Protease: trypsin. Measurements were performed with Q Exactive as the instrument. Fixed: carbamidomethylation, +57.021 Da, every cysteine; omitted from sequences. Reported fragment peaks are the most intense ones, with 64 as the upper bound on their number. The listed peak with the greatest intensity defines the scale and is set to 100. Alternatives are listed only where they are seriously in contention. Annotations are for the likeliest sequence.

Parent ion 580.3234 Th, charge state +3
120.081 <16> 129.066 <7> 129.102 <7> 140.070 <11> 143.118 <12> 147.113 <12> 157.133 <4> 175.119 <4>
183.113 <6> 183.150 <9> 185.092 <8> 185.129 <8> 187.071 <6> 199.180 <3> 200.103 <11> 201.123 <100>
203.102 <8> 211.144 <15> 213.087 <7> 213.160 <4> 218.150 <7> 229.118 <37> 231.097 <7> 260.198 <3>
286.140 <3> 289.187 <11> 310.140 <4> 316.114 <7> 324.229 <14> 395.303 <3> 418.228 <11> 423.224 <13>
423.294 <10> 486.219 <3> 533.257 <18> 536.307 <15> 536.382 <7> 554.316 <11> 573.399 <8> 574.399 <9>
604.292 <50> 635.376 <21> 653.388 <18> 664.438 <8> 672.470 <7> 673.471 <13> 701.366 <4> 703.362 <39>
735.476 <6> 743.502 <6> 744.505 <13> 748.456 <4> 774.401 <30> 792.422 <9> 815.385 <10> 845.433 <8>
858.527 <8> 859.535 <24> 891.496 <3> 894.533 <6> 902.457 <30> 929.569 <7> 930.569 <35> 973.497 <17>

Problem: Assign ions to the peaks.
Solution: 147.113: y1 +K, 218.150: y2 +A, 289.187: y3 +A, 418.228: y4 +E, 533.257: y5 +D, 604.292: y6 +A, 703.362: y7 +V, 774.401: y8 +A, 845.433: y9 +A, 423.224: y9 2+, 902.457: y10 +G, 973.497: y11 +A, 231.097: b2 +ET, 554.316: b5 +PLL, 653.388: b6 +V, 894.533: b9 +IAG, 129.102: y1-H2O, 201.123: y2-NH3, 213.087: b2-H2O, 310.140: b3-H2O, 536.307: b5-H2O, 635.376: b6-H2O, 748.456: b7-H2O, 203.102: a2, 129.066: int AG, 157.133: int IA-CO, 183.150: int PL-CO, 185.129: int IA, 187.071: int AD, 200.103: int AGA, 211.144: int PL, 213.160: int LV, 286.140: int VAD, 316.114: int ADE, 324.229: int PLL, 423.294: int PLLV, 536.382: int PLLVI

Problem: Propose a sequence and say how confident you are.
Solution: ETPLLVIAGAAVADEAAK [confident, 99%]